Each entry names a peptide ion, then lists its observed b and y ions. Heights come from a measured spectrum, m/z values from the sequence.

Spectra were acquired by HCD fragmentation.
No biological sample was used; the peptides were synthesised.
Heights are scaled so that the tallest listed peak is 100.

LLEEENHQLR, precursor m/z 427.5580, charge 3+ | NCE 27
mass:175.12 I:15 assignment:y1
mass:227.18 I:17 assignment:b2
mass:277.16 I:7 assignment:y4 2+
mass:288.20 I:12 assignment:y2
mass:334.19 I:11 assignment:y5 2+
mass:398.71 I:13 assignment:y6 2+
mass:416.26 I:21 assignment:y3
mass:463.23 I:28 assignment:y7 2+
mass:527.75 I:100 assignment:y8 2+
mass:553.32 I:19 assignment:y4
mass:584.29 I:78 assignment:y9 2+
mass:667.36 I:16 assignment:y5
mass:796.41 I:14 assignment:y6
mass:925.45 I:12 assignment:y7
mass:1054.49 I:3 assignment:y8

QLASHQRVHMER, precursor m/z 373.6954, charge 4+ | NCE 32
mass:175.12 I:57 assignment:y1
mass:286.63 I:10 assignment:y4 2+
mass:304.16 I:19 assignment:y2
mass:364.85 I:95 assignment:y8 3+
mass:393.86 I:55 assignment:y9 3+
mass:414.22 I:16 assignment:y6 2+
mass:417.54 I:40 assignment:y10 3+
mass:435.20 I:51 assignment:y3
mass:455.24 I:4 assignment:y11 3+
mass:478.25 I:100 assignment:y7 2+
mass:546.78 I:47 assignment:y8 2+
mass:572.26 I:23 assignment:y4
mass:590.29 I:39 assignment:y9 2+
mass:625.81 I:24 assignment:y10 2+
mass:671.33 I:14 assignment:y5

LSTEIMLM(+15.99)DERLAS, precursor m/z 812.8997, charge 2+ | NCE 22
mass:201.12 I:7 assignment:b2
mass:290.17 I:10 assignment:y3
mass:431.21 I:31 assignment:b4
mass:446.27 I:10 assignment:y4
mass:544.30 I:21 assignment:b5
mass:575.31 I:7 assignment:y5
mass:668.32 I:100 assignment:b11 2+
mass:675.34 I:17 assignment:b6
mass:690.34 I:21 assignment:y6
mass:724.86 I:72 assignment:b12 2+
mass:760.38 I:97 assignment:b13 2+
mass:837.38 I:34 assignment:y7
mass:950.46 I:41 assignment:y8
mass:1081.50 I:62 assignment:y9
mass:1194.59 I:14 assignment:y10
mass:1448.71 I:7 assignment:b12

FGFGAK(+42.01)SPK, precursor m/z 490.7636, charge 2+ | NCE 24
mass:147.11 I:2 assignment:y1
mass:205.10 I:43 assignment:b2
mass:244.17 I:10 assignment:y2
mass:315.18 I:1 assignment:y6 2+
mass:331.20 I:14 assignment:y3
mass:352.17 I:11 assignment:b3
mass:388.72 I:84 assignment:y7 2+
mass:409.19 I:3 assignment:b4
mass:417.23 I:7 assignment:y8 2+
mass:480.22 I:3 assignment:b5
mass:501.30 I:18 assignment:y4
mass:572.34 I:18 assignment:y5
mass:629.36 I:100 assignment:y6
mass:650.33 I:3 assignment:b6
mass:737.36 I:1 assignment:b7
mass:776.43 I:47 assignment:y7
mass:833.45 I:65 assignment:y8

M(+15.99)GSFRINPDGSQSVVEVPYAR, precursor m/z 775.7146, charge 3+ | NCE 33
mass:175.12 I:19 assignment:y1
mass:205.06 I:13 assignment:b2
mass:246.16 I:4 assignment:y2
mass:253.64 I:5 assignment:y4 2+
mass:292.10 I:4 assignment:b3
mass:409.22 I:3 assignment:y3
mass:411.70 I:5 assignment:b7 2+
mass:506.27 I:76 assignment:y4
mass:517.74 I:4 assignment:b9 2+
mass:546.25 I:9 assignment:b10 2+
mass:589.77 I:6 assignment:b11 2+
mass:595.27 I:4 assignment:b5
mass:605.34 I:55 assignment:y5
mass:653.80 I:4 assignment:b12 2+
mass:697.31 I:7 assignment:b13 2+
mass:708.35 I:10 assignment:b6
mass:734.38 I:64 assignment:y6
mass:752.38 I:2 assignment:y14 2+
mass:822.39 I:60 assignment:b7
mass:833.45 I:100 assignment:y7
mass:932.52 I:30 assignment:y8
mass:1019.55 I:42 assignment:y9
mass:1034.47 I:13 assignment:b9
mass:1091.49 I:10 assignment:b10
mass:1147.61 I:6 assignment:y10
mass:1178.53 I:12 assignment:b11
mass:1234.64 I:3 assignment:y11
mass:1291.66 I:4 assignment:y12
mass:1306.58 I:2 assignment:b12
mass:1406.69 I:2 assignment:y13
mass:1492.68 I:2 assignment:b14

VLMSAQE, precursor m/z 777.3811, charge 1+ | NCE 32
mass:213.16 I:100 assignment:b2
mass:276.12 I:65 assignment:y2
mass:344.20 I:19 assignment:b3
mass:347.16 I:16 assignment:y3
mass:431.23 I:18 assignment:b4
mass:434.19 I:12 assignment:y4
mass:502.27 I:15 assignment:b5
mass:565.23 I:10 assignment:y5

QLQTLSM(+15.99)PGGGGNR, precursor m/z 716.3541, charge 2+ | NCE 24
mass:175.12 I:2 assignment:y1
mass:242.15 I:15 assignment:b2
mass:346.18 I:3 assignment:y3
mass:370.21 I:12 assignment:b3
mass:403.20 I:3 assignment:y4
mass:460.23 I:3 assignment:y5
mass:471.26 I:6 assignment:b4
mass:481.23 I:1 assignment:y10 2+
mass:517.25 I:3 assignment:y6
mass:531.75 I:3 assignment:y11 2+
mass:584.34 I:8 assignment:b5
mass:595.78 I:13 assignment:y12 2+
mass:614.30 I:100 assignment:y7
mass:652.32 I:4 assignment:y13 2+
mass:671.37 I:3 assignment:b6
mass:761.34 I:22 assignment:y8
mass:818.41 I:8 assignment:b7
mass:848.37 I:70 assignment:y9
mass:961.45 I:17 assignment:y10
mass:1062.50 I:28 assignment:y11
mass:1190.56 I:21 assignment:y12

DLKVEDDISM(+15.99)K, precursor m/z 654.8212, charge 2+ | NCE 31
mass:147.11 I:17 assignment:y1
mass:229.12 I:17 assignment:b2
mass:294.15 I:22 assignment:y2
mass:357.21 I:19 assignment:b3
mass:381.18 I:49 assignment:y3
mass:427.18 I:2 assignment:y7 2+
mass:456.28 I:52 assignment:b4
mass:494.26 I:27 assignment:y4
mass:540.77 I:85 assignment:y9 2+
mass:585.32 I:14 assignment:b5
mass:597.31 I:32 assignment:y10 2+
mass:609.29 I:23 assignment:y5
mass:700.35 I:19 assignment:b6
mass:724.32 I:23 assignment:y6
mass:815.38 I:16 assignment:b7
mass:853.36 I:76 assignment:y7
mass:928.46 I:8 assignment:b8
mass:952.43 I:100 assignment:y8
mass:1015.49 I:5 assignment:b9
mass:1080.52 I:19 assignment:y9

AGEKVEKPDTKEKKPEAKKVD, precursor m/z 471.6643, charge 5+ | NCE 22
mass:129.07 I:2 assignment:b2
mass:134.04 I:2 assignment:y1
mass:280.67 I:20 assignment:y5 2+
mass:348.21 I:2 assignment:y9 3+
mass:371.71 I:2 assignment:b7 2+
mass:391.23 I:1 assignment:y10 3+
mass:393.72 I:1 assignment:y7 2+
mass:395.22 I:1 assignment:b11 3+
mass:467.61 I:100 assignment:y12 3+
mass:477.75 I:64 assignment:b9 2+
mass:480.93 I:2 assignment:b13 3+
mass:485.27 I:2 assignment:b5
mass:521.82 I:2 assignment:y9 2+
mass:538.30 I:19 assignment:y14 3+
mass:586.34 I:4 assignment:y10 2+
mass:592.32 I:1 assignment:b11 2+
mass:598.99 I:15 assignment:b16 3+
mass:614.31 I:4 assignment:b6
mass:742.41 I:1 assignment:b7